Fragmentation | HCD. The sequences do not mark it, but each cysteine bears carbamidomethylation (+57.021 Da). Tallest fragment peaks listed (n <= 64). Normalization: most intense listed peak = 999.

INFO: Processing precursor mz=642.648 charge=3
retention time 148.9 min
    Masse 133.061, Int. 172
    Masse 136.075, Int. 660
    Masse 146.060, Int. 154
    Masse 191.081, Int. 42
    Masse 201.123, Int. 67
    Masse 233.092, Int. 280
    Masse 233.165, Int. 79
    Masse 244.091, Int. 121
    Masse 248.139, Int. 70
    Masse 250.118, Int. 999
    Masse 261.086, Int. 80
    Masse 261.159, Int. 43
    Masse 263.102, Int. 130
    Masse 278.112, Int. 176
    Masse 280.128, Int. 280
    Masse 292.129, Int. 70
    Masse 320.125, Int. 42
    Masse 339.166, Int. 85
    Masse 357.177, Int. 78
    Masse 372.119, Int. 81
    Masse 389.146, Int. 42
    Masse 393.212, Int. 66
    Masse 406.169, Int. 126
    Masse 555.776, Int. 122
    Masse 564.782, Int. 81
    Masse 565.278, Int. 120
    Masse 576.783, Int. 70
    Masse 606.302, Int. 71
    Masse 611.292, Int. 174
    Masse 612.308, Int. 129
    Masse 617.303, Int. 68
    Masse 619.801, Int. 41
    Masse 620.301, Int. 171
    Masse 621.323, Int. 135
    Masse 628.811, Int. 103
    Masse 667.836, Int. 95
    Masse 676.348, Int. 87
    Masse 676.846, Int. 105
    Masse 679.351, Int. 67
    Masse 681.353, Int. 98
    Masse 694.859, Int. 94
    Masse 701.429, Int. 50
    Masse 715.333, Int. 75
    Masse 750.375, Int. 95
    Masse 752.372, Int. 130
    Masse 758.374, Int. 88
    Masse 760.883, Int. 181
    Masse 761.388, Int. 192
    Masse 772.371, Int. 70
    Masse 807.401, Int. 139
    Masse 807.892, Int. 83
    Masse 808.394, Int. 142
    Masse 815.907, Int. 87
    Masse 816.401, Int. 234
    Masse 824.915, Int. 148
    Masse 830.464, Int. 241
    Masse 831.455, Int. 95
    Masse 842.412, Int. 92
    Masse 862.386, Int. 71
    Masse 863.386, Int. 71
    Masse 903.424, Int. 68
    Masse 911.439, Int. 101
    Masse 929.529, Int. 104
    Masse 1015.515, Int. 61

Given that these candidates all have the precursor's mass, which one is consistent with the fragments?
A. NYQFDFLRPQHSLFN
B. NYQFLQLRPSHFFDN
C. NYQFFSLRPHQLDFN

A
b and y ions that find a matching peak: 9 for A, 5 for B and 6 for C.

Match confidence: near certain, 99%
Ion assignments:
- y(1), 133.061
- Y immonium, 136.075
- int. SL, 201.123
- int. FL-CO, 233.165
- a(2), 250.118
- b(2)-NH3, 261.086
- int. FL, 261.159
- y(2)-NH3, 263.102
- b(2), 278.112
- y(2), 280.128
- int. YQ, 292.129
- b(3)-NH3, 389.146
- y(3), 393.212
- b(3), 406.169
- y(5), 617.303
- y(10)-NH3(2+), 621.323
- b(11)-NH3(2+), 715.333
- y(12)-NH3(2+), 752.372
- y(12)(2+), 760.883
- y(12)(2+) 13C, 761.388
- y(13)-H2O(2+), 815.907
- y(13)-NH3(2+), 816.401
- y(13)(2+), 824.915
- y(7), 842.412